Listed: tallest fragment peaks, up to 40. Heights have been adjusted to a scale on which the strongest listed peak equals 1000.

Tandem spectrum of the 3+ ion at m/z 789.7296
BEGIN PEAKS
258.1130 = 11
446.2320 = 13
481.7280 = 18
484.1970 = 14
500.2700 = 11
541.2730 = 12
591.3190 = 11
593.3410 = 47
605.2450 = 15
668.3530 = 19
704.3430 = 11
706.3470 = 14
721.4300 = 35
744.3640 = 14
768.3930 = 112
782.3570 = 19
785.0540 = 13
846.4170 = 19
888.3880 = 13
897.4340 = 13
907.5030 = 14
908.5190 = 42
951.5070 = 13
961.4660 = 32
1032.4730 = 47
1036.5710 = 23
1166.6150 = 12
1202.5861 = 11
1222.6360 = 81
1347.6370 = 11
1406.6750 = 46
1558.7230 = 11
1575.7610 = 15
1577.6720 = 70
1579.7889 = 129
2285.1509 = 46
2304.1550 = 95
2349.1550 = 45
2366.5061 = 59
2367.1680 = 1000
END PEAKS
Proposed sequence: RM(ox)ATEVAADALGEEWKGYVVR 0.90
PTMs: oxidation on M2 | Formula: C103H163N29O33S | Calculated monoisotopic mass: 2366.1689 Da | Precursor error: -0.8 ppm | Bonds covered: 9 of 20 | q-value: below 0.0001 | Species: Homo sapiens
Annotation: b5-64 = 541.2730; y5 = 593.3410; y11^2+ = 668.3530; b6 = 704.3430; y6 = 721.4300; precursor-64^3+ = 768.3930; b8 = 846.4170; y7 = 907.5030; b10 = 1032.4730; y8 = 1036.5710; b12 = 1202.5861; y10 = 1222.6360; y14-17 = 1575.7610; precursor = 2367.1680

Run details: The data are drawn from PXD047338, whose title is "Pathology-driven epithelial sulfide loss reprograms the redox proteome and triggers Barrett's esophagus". The sample was taken from Homo sapiens. Sample conditions: material: esophageal biopsy. Proteins were proteolysed with trypsin. The mass spectrometer was timsTOF Pro 2.